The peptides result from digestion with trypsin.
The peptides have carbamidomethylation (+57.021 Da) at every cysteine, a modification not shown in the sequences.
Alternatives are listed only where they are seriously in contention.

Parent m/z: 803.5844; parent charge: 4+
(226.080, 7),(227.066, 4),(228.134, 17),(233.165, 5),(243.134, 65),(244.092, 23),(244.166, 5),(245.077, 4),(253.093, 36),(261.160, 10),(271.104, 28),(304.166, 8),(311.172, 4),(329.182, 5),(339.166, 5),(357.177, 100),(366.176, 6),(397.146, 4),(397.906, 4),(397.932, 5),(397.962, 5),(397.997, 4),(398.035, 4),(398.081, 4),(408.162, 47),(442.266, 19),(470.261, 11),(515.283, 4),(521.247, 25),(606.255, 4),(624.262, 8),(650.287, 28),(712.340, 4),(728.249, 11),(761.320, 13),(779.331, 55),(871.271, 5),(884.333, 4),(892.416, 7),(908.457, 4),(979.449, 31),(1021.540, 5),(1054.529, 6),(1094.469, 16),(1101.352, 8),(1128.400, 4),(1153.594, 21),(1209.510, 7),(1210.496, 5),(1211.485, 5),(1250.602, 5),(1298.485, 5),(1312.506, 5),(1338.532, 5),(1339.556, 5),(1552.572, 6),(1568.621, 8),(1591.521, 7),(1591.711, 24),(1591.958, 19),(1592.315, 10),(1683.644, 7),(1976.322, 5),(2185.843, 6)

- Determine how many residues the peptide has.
  Number of residues: 28.

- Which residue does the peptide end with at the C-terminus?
  H, histidine.

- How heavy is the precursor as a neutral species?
  With 1.00728 as the proton mass, (m/z − 1.00728) × 4 = 3210.308 Da.

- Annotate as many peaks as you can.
  271.10 y2 +DH; 408.16 y3 +H; 521.25 y4 +I; 650.29 y5 +E; 779.33 y6 +E; 892.42 y7 +L; 979.45 y8 +S; 1094.47 y9 +D; 1209.51 y10 +D; 1338.53 y11 +E; 1568.62 y13 +TE; 1683.64 y14 +D; 243.13 b2 +IE; 357.18 b3 +N; 470.26 b4 +I; 253.09 y2-18; 761.32 y6-18; 339.17 b3-18; 329.18 a3; 442.27 a4; 226.08 int(EN-18); 227.07 int(ED-18); 228.13 int(NI); 233.17 int(IF-28); 244.09 int(EN); 245.08 int(ED); 261.16 int(IF); 304.17 int(FGV); 366.18 int(IHD); 397.15 int(DSGH)

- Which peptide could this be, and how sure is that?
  {"IENIFGVEDDDSGHDTEEDDSLEEIHDH": 0.99}